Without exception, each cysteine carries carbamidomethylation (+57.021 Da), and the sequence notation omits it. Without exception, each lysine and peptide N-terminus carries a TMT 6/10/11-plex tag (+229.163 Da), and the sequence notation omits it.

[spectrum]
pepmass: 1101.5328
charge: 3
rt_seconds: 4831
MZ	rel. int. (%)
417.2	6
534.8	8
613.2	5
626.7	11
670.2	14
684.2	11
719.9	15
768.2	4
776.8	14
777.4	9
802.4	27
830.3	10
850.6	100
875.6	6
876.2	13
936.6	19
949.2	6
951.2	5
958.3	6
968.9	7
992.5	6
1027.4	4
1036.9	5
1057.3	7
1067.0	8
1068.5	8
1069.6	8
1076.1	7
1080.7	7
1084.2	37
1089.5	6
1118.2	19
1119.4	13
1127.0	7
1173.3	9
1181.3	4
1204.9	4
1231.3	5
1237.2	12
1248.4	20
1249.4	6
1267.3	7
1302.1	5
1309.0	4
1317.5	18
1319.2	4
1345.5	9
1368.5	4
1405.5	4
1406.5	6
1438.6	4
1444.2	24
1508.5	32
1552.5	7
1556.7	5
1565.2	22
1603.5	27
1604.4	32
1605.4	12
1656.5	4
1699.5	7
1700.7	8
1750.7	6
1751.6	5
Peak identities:
417.2	y3
613.2	y5
670.2	y6
830.3	y7
958.3	y8
1118.2	y9
1231.3	y10
1405.5	y12
1603.5	y14
802.4	y14^2+
1750.7	y15
876.2	y15^2+
1068.5	b8
534.8	b8^2+
1181.3	b9
626.7	b10^2+
684.2	b11^2+
1438.6	b12
719.9	b12^2+
1552.5	b13
776.8	b13^2+
1699.5	b14
850.6	b14^2+
949.2	b16^2+
1173.3	b20^2+
1237.2	b21^2+
1317.5	b22^2+
1345.5	b23^2+
1508.5	b26^2+
1565.2	b27^2+
951.2	b7-H2O
1027.4	b18-H2O^2+
1084.2	b19-H2O^2+ or b19-NH3^2+
1119.4	y9 iso1
1604.4	y14 iso1
1700.7	b14 iso1
1751.6	y15 iso1
Candidate sequences: {"MGHGDEIVLADANFPTSSICQCGPVEIR": "very strong, 99%"}
PTMs: only the fixed ones
Share of listed intensity explained: 72%
Backbone bonds with an ion: 17 of 27
From protein: Fucose mutarotase (Fuom, Q8R2K1)
Position in protein: 22-49
Organism: Mus musculus
Residues the ladder does not order: M1-V8, P15-T16, P24-V25

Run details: Sample organism: Mus musculus. The peptides come from proteins digested with trypsin. The experiment used CID for fragmentation. MS2 resolution: low (0.5 m/z tolerance).